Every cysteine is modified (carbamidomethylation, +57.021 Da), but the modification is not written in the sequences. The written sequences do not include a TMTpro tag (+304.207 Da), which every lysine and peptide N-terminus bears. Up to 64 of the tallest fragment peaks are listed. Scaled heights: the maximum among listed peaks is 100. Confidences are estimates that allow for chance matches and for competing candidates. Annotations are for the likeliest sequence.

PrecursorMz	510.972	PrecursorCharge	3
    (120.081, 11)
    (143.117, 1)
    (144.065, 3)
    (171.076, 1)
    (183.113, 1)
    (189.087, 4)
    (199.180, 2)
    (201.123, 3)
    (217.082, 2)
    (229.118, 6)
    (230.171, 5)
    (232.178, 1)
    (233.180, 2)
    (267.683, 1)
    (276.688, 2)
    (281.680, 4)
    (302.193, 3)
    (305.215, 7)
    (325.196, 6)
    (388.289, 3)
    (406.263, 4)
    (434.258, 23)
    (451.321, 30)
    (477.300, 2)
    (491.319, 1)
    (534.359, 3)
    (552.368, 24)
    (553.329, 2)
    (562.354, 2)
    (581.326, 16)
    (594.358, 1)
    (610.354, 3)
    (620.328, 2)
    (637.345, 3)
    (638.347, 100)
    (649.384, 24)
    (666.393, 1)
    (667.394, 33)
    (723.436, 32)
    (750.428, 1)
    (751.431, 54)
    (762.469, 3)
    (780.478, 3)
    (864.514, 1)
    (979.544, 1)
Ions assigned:
y1 +K 451.32
y2 +T 552.37
y2++ 276.69
y3 +D 667.39
y4 +I 780.48
b1 +E 434.26
b2 +F 581.33
b3 +G 638.35
b4 +L 751.43
b5 +I 864.51
b6 +D 979.54
y2-H2O 534.36
y2-H2O++ 267.68
y3-H2O 649.38
y3-H2O++ 325.20
y4-H2O 762.47
a1 406.26
a2 553.33
a3 610.35
a4 723.44
internal-DT-CO 189.09
internal-ID-CO 201.12
internal-DT 217.08
internal-ID 229.12
imm. F 120.08
intact tag 305.22
Peptide candidates: {"EFGLIDTK": "99%"}
Elemental formula: C58[13C]14H117N11[15N]4O20; Explained intensity: 91%; Protein match: MOB kinase activator 3A (MOB3A, Q96BX8); Species: Homo sapiens; Observed mass: 1529.894 Da; Residues the ladder does not order: none

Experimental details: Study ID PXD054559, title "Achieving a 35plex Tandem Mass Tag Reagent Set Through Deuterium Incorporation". organism=Homo sapiens. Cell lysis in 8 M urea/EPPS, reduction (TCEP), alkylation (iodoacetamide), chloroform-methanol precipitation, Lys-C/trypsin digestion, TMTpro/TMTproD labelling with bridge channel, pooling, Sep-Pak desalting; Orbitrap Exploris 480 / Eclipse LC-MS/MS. Conditions of this sample: material: cells. The sample was digested using trypsin. The method of fragmentation was HCD.